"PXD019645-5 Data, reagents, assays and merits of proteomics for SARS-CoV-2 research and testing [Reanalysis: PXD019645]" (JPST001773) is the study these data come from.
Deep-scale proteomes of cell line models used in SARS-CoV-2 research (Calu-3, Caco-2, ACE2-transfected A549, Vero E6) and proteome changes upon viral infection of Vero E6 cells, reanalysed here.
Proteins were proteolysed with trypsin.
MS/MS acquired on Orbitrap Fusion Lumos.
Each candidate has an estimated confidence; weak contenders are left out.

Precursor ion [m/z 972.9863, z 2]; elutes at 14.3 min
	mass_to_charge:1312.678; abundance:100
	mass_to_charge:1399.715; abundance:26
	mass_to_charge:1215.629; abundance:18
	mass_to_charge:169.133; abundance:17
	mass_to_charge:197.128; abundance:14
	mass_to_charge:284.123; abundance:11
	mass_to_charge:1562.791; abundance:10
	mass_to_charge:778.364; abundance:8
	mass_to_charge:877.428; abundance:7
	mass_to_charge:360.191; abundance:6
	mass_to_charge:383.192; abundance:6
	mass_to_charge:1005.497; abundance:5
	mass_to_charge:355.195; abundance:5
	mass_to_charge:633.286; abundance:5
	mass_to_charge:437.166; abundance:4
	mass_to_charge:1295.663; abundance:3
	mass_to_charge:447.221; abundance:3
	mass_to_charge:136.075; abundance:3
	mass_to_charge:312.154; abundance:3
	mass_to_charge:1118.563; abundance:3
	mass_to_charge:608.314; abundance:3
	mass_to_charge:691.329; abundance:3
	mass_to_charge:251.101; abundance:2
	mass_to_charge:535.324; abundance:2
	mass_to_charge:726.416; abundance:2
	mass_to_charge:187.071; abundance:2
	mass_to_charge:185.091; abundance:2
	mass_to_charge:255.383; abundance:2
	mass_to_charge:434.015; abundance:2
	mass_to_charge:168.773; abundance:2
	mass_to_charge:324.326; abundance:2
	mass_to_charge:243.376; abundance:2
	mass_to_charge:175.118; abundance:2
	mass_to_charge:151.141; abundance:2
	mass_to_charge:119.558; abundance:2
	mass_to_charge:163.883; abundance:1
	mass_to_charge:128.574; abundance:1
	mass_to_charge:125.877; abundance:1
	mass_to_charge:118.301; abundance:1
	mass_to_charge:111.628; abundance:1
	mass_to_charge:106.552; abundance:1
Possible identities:
- ADPVYSPPLQVSGLC(+57.02)WR	99%
Mods: carbamidomethylation on C15
Elemental formula: C88H133N23O25S
Intensity explained: 91%
Cleavages seen: 12 of 16
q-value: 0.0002
Measured neutral mass: 1943.958 Da
Labelled peaks: Imm-Y = 136.08; internal PV-CO = 169.13; y1 = 175.12; internal SP = 185.09; b2 = 187.07; internal PV = 197.13; internal YS = 251.10; b3 = 284.12; internal DPV = 312.15; a4 = 355.20; internal PVY = 360.19; b4 = 383.19; internal PVYS = 447.22; internal PPLQV = 535.32; y10++ = 608.31; b6 = 633.29; y5 = 691.33; y6 = 778.36; y7 = 877.43; y8 = 1005.50; y9 = 1118.56; y10 = 1215.63; y11-NH3 = 1295.66; y11 = 1312.68; y12 = 1399.72; y13 = 1562.79